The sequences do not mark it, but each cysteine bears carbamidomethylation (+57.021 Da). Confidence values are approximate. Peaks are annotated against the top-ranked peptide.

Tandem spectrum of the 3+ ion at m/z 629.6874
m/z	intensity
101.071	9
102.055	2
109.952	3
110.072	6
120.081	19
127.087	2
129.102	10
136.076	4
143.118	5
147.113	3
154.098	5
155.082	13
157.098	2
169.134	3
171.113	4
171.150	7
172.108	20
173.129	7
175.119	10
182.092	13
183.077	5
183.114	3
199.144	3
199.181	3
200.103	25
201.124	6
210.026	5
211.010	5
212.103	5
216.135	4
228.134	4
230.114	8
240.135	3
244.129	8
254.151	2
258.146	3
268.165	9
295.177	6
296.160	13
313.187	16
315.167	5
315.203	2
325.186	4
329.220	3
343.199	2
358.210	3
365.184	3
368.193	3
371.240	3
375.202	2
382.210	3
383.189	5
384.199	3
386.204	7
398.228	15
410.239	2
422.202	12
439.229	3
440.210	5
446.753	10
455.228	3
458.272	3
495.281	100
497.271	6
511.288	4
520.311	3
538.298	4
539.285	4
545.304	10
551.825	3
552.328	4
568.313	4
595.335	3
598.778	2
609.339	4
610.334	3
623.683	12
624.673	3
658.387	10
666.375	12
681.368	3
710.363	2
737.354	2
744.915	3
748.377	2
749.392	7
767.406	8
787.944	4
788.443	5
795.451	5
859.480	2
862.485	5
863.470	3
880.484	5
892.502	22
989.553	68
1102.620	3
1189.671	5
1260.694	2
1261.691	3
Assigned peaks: 495.281 y9²⁺; 989.553 y9; 200.103 b2; 892.502 y8; 172.108 a2; 313.187 b3; 398.228 y7²⁺; 182.092 b2-H2O; 296.160 b3-NH3; 623.683 parent-H2O³⁺; 666.375 y13²⁺; 446.753 y8²⁺; 129.102 internal GV-CO; 545.304 y5; 175.119 y1; 658.387 y6; 101.071 a1; 767.406 b9-H2O; 230.114 internal AAS; 244.129 internal SGV; 173.129 internal IS-CO; 110.072 Imm-H; 295.177 b3-H2O; 201.124 internal IS; 183.077 b2-NH3; 795.451 y7; 440.210 b5-NH3; 315.167 internal SGVA; 1189.671 y11; 143.118 internal VA-CO; 788.443 y16²⁺ iso1; 212.103 internal AAS-H2O; 880.484 b10-H2O; 383.189 b4-NH3; 609.339 b7-H2O; 171.113 internal VA; 539.285 b6-NH3; 538.298 b6-H2O; 787.944 y16²⁺; 228.134 internal GVA; 552.328 y10²⁺ iso1; 258.146 internal ISG; 551.825 y10²⁺; 439.229 b5-H2O; 240.135 internal ISG-H2O; 371.240 y3; 595.335 y11²⁺; 183.114 internal IS-H2O; 1261.691 y12 iso1; 458.272 y4; 382.210 b4-H2O; 343.199 internal AASL; 1260.694 y12; 157.098 internal GV
Proposed peptides: {"QAISGVAASLPPHLSSPVR": "99%"}
Molecular formula: C83H139N25O25 | Mass error: +1.6 ppm | Matched intensity: 73% | Backbone bonds with an ion: 14 of 18 | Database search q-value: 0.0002 | Protein match: RRM domain-containing protein (AXG93_4324s1470, A0A176W012) | Species: Marchantia polymorpha

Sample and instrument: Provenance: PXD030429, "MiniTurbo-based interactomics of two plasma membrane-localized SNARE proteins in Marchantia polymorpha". Biological source: Marchantia polymorpha. Digested with trypsin. These are HCD spectra acquired on Q Exactive.